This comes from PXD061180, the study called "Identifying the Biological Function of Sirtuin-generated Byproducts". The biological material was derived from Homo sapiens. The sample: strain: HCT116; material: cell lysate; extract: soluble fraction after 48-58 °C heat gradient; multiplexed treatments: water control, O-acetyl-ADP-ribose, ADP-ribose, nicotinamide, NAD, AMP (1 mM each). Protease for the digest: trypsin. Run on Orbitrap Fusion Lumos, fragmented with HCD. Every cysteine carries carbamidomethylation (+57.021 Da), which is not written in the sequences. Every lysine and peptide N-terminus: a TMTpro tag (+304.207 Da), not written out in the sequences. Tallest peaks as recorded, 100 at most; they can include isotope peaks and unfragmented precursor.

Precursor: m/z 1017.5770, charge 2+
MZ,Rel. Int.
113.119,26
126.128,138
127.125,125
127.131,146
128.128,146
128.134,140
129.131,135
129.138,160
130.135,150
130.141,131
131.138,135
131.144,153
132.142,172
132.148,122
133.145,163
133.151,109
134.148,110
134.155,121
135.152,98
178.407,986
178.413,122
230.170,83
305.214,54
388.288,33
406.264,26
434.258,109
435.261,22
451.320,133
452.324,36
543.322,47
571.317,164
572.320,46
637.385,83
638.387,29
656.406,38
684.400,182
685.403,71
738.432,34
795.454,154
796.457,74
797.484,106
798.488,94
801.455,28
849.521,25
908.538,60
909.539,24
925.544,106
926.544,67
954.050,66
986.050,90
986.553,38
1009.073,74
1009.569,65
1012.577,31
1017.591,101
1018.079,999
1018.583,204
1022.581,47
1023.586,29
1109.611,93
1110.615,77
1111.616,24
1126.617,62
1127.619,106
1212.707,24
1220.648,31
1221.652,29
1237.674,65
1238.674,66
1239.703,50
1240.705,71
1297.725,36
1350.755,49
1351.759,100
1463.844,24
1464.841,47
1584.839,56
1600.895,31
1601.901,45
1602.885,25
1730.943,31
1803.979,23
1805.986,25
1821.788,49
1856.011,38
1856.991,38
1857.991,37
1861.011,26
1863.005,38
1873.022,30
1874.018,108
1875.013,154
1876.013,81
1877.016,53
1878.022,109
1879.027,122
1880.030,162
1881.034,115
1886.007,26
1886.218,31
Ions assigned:
reporter ion 126.13
reporter ion 127.13
reporter ion 127.13
reporter ion 128.13
reporter ion 128.13
reporter ion 129.13
reporter ion 129.14
reporter ion 130.14
reporter ion 130.14
reporter ion 131.14
reporter ion 131.14
reporter ion 132.14
reporter ion 132.15
reporter ion 133.15
reporter ion 133.15
reporter ion 134.15
reporter ion 134.16
reporter ion 135.15
intact tag 305.21
a(1) 406.26
b(1) 434.26
b(1) 13C 435.26
y(1) 451.32
y(1) 13C 452.32
a(2) 543.32
b(2) 571.32
b(2) 13C 572.32
y(3) 637.39
y(3) 13C 638.39
a(3) 656.41
b(3) 684.40
b(3) 13C 685.40
y(4) 738.43
y(5) 795.45
y(5) 13C 796.46
b(4) 797.48
b(4) 13C 798.49
y(6) 908.54
y(6) 13C 909.54
b(5) 925.54
b(5) 13C 926.54
precursor-NH3(2+) 1009.07
precursor-NH3(2+) 13C 1009.57
b(6) 1012.58
y(7) 1022.58
y(7) 13C 1023.59
y(8) 1109.61
y(8) 13C 1110.62
y(8) 13C2 1111.62
b(7) 1126.62
y(9)-NH3 1220.65
y(9)-NH3 13C 1221.65
y(9) 1237.67
y(9) 13C 1238.67
b(8) 1239.70
b(8) 13C 1240.71
y(10) 1350.76
y(11) 1463.84
y(12) 1600.90
y(12) 13C 1601.90
Assignment: EHLLQSNIGTGEK (confident)
Modifications: only the fixed ones; Explained intensity: 54%; Bonds covered: 11 of 12; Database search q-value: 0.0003; Protein: E3 ubiquitin-protein ligase BRE1A (RNF20, Q5VTR2); Residues: 809-821; Taxon: Homo sapiens; Precursor neutral mass: 2033.139 Da; Order not shown by the fragments: G11-E12